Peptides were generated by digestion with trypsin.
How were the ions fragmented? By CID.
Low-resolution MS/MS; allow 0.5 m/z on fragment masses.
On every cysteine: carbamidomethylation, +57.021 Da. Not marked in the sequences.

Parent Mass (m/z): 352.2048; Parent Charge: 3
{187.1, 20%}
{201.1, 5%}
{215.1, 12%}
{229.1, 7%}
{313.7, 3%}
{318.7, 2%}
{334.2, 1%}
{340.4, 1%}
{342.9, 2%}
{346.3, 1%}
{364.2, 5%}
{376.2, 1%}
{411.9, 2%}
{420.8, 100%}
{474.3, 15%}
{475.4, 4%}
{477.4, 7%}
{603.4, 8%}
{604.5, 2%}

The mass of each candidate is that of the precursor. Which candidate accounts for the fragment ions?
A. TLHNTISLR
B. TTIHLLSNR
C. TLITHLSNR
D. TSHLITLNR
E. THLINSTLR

TLITHLSNR, listed as C.

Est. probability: 99%
Ions assigned: 376.2 [y3]; 313.7 [y5(2+)]; 364.2 [y6(2+)]; 420.8 [y7(2+)]; 477.4 [y8(2+)]; 318.7 [y8(3+)]; 187.1 [a2]; 215.1 [b2 or b4(2+)]